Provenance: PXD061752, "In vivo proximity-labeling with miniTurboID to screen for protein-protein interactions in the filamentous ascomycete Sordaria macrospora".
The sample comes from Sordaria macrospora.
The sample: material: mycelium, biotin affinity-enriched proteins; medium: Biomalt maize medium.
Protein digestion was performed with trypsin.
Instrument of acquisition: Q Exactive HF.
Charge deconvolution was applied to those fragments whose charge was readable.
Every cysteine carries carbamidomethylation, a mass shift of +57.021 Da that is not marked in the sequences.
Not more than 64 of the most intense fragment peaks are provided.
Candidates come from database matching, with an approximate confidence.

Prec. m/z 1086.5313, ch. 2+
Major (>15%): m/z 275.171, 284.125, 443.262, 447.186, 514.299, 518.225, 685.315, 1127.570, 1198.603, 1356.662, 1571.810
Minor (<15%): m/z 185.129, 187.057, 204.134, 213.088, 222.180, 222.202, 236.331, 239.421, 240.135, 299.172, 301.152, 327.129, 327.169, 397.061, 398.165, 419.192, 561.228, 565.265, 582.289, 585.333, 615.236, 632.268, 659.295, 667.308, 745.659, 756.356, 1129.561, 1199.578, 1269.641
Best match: IANPDAYASAAPAASSEAAPAAGK, probability 99%
Mods: none; Elemental formula: C93H146N26O34; Monoisotopic mass: 2171.0495 Da; Share of listed intensity explained: 77%; Bonds covered: 12 of 23; Taxon: Sordaria macrospora; Neutral mass: 2171.048 Da
Peak assignments: 204.134 [y2]; 275.171 [y3]; 443.262 [y5]; 514.299 [y6]; 585.333 [y7]; 1127.570 [y13]; 1198.603 [y14]; 1269.641 [y15]; 1356.662 [y16]; 185.129 [b2]; 299.172 [b3]; 582.289 [b6]; 565.265 [b6-NH3]; 213.088 [internal-PD]; 240.135 [internal-AAP]; 284.125 [internal-PDA]; 301.152 [internal-ASAA]; 327.129 [internal-NPD]; 327.169 [internal-SAAP]; 398.165 [internal-ANPD]; 447.186 [internal-PDAY]; 518.225 [internal-PDAYA]